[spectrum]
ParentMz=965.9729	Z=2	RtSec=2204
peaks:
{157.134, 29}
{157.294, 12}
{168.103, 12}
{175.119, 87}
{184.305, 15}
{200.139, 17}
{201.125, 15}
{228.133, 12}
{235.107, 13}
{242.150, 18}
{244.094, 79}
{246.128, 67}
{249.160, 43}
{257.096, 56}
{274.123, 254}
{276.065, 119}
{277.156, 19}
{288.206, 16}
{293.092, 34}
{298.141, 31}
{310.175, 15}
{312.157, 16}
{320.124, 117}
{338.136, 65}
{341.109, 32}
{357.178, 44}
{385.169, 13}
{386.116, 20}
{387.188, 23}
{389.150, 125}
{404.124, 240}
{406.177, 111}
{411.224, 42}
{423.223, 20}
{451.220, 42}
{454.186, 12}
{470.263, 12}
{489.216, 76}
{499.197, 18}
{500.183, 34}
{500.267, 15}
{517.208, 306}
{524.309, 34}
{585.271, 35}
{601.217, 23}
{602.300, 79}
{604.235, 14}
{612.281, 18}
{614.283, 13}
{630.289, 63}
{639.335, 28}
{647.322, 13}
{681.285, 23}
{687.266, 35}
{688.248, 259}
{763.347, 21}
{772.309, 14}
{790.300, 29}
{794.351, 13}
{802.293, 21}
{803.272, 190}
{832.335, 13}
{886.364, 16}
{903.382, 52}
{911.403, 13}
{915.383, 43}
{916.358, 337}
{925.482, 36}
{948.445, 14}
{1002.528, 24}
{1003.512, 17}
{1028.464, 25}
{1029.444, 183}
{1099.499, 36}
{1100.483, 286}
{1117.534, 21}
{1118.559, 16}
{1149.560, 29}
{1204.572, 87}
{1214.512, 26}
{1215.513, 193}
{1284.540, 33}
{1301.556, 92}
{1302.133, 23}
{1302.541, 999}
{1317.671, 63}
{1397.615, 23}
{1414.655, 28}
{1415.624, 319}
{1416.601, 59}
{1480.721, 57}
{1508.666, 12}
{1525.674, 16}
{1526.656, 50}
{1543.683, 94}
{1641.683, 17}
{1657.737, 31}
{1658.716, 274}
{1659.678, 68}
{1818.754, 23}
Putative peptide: SSYLYLSDSYIDITYK
ID confidence: 0.90
Next best: none
Monoisotopic mass: 1929.9248 Da; Precursor mass error: +3.3 ppm; Backbone bonds with an ion: 10 of 15; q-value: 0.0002; Observed mass: 1929.931 Da; Residues whose order the peaks leave open: S1-Y3, S9-I11, Y15-K16
Annotated peaks: 310.175 = y2, 411.224 = y3, 524.309 = y4, 639.335 = y5, 1002.528 = y8, 1117.534 = y9, 1204.572 = y10, 1317.671 = y11, 1480.721 = y12, 338.136 = b3, 451.220 = b4, 614.283 = b5, 320.124 = b3-H2O, 423.223 = a4

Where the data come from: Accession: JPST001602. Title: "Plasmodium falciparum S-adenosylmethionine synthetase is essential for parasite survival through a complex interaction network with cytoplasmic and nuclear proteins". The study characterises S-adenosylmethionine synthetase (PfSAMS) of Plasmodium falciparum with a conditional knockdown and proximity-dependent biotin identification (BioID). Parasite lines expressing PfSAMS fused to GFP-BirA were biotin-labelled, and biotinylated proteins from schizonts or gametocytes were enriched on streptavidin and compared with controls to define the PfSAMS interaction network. Recorded for this sample: organism: Plasmodium falciparum; strain: NF54; extract: streptavidin pull-down of biotinylated proteins; method: nanoLC-MS/MS Orbitrap Exploris 480 DDA positive mode. The digesting enzyme was trypsin. Tandem mass spectra were obtained by HCD.